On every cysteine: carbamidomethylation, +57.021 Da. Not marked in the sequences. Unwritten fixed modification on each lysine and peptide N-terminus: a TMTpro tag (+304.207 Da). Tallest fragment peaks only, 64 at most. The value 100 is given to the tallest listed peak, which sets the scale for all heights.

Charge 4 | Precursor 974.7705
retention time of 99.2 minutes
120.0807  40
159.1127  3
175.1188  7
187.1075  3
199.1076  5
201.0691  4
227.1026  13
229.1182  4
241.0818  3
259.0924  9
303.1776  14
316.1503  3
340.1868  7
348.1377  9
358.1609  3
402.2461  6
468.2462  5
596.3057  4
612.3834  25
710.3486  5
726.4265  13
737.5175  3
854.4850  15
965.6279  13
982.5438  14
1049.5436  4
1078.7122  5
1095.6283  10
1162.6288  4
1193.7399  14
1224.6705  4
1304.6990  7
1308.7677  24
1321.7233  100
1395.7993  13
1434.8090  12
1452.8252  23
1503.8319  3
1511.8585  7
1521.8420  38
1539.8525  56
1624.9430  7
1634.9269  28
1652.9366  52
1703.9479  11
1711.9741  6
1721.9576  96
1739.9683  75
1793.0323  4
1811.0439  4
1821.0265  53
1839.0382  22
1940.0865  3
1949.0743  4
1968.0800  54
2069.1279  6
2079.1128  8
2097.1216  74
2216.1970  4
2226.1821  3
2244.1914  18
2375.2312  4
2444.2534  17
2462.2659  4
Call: KLDLDN[+0.9840]SGSLSVEEFMSLPELQQNPLVQR (99%)
Mods: deamidation on N6; Chemical formula: C158[13C]14H281N39[15N]4O56S; Precursor mass error: -0.1 ppm; Matched intensity: 96%; Order taken from the database: L2-D3, P25-L26
Fragment assignments: 120.0807 imm F, 159.1127 internal SV-CO, 175.1188 y1, 187.1075 internal SV, 199.1076 internal PE-CO, 227.1026 internal PE, 229.1182 internal LD, 241.0818 internal EE-H2O, 259.0924 internal EE, 303.1776 y2, 316.1503 internal SVE, 340.1868 internal LPE, 358.1609 internal VEE, 402.2461 y3, 468.2462 internal PELQ, 596.3057 internal PELQQ, 612.3834 y5, 710.3486 internal PELQQN, 726.4265 y6, 737.5175 b1, 854.4850 y7, 965.6279 b3, 982.5438 y8, 1078.7122 b4, 1095.6283 y9, 1193.7399 b5, 1224.6705 y10, 1304.6990 y11-NH3, 1308.7677 b6, 1321.7233 y11, 1395.7993 b7, 1434.8090 y12, 1452.8252 b8, 1503.8319 y13-H2O, 1511.8585 a9, 1521.8420 y13, 1539.8525 b9, 1624.9430 a10, 1634.9269 b10-H2O, 1652.9366 b10, 1711.9741 a11, 1721.9576 b11-H2O, 1739.9683 b11, 1811.0439 a12, 1821.0265 b12-H2O, 1839.0382 b12, 1940.0865 a13, 1968.0800 b13, 2069.1279 a14, 2079.1128 b14-H2O, 2097.1216 b14, 2216.1970 a15, 2226.1821 b15-H2O, 2244.1914 b15, 2375.2312 b16, 2444.2534 y21, 2462.2659 b17

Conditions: The specimen is from Rattus norvegicus. The protease here was trypsin. Acquired on Q Exactive HF.